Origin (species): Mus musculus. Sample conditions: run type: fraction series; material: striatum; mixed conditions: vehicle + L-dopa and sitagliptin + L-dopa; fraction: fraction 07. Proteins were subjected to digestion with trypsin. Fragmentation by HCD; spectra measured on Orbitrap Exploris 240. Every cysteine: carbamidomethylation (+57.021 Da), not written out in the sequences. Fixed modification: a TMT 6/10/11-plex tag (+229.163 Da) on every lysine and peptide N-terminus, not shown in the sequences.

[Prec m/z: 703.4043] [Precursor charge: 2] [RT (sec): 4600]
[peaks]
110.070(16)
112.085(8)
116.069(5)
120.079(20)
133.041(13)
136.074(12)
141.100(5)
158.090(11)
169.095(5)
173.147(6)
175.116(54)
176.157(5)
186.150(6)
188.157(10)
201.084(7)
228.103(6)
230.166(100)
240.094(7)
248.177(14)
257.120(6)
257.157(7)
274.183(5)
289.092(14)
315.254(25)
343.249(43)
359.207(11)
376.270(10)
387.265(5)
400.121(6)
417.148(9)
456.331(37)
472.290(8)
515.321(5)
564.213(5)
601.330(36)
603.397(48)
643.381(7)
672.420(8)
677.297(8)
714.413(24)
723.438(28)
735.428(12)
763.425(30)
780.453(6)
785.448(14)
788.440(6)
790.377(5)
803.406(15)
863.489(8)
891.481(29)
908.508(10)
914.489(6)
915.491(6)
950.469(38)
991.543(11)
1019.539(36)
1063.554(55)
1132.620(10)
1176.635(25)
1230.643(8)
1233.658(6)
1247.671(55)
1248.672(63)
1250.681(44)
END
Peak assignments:
175.116	y1
274.183	y2
387.265	y3
515.321	y4
643.381	y5
803.406	y6
950.469	y7
1063.554	y8
343.249	b1
456.331	b2
603.397	b3
763.425	b4
891.481	b5
1019.539	b6
1132.620	b7
158.090	y1-NH3
257.157	y2-NH3
315.254	a1
735.428	a4
863.489	a5
991.543	a6
257.120	internal-QQ
289.092	internal-CQ
417.148	internal-CQQ
564.213	internal-FCQQ
112.085	R-NH3 immonium
120.079	F immonium
133.041	C(cam) immonium
230.166	intact tag
Putative peptide: LLFCQQLVR
Confidence in the match: 0.99
Mods: only the fixed ones; Elemental formula: C61[13C]4H109N16[15N]O15S; Share of listed intensity explained: 57%; Backbone bonds with an ion: 8 of 8; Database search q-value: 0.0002; Precursor neutral mass: 1404.794 Da; Residues whose order the peaks leave open: none
Probably co-isolated: EIEIAEQEM(ox)PALM(ox)ALR (3+, m/z 702.36): b2 472.290, b3 601.330, b4 714.413, b5 785.448, b6 914.489